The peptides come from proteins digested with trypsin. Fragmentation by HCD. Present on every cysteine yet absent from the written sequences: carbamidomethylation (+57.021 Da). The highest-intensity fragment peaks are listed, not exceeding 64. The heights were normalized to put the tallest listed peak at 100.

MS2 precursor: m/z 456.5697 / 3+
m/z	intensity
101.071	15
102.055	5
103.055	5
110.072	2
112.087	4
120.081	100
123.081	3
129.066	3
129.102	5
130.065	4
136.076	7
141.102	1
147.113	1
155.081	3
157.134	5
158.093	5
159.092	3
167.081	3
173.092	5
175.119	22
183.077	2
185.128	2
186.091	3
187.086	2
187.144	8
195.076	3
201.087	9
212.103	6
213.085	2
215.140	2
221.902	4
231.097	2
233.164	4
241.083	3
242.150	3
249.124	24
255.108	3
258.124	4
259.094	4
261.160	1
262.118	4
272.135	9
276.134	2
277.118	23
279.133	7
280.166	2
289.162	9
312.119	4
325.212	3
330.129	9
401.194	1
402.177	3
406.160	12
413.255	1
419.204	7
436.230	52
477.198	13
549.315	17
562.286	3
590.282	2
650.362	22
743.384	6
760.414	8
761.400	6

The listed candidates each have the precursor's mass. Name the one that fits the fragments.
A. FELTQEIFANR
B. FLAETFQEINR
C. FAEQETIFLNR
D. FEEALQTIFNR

Answer D: FEEALQTIFNR. Matches (b and y ions) = 3 for A, 4 for B, 3 for C and 9 for D.

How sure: firm
Peak identities:
120.081  Imm-F
436.230  y3
249.124  a2
277.118  b2
175.119  y1
650.362  y5
549.315  y4
101.071  Imm-Q
477.198  b4
406.160  b3
330.129  internal-EEA
289.162  y2
201.087  internal-EA
272.135  y2-NH3
187.144  internal-TI-CO
760.414  y6-H2O
419.204  y3-NH3
761.400  y6-NH3
102.055  Imm-E
173.092  internal-EA-CO
158.093  y1-NH3
157.134  internal-AL-CO
312.119  internal-EEA-H2O
262.118  internal-FN
259.094  internal-EE
233.164  internal-IF-CO
112.087  Imm-R-NH3
241.083  internal-EE-H2O
562.286  a5
242.150  internal-LQ
185.128  internal-AL
590.282  b5
215.140  internal-TI
183.077  internal-EA-H2O
231.097  internal-EE-CO
261.160  internal-IF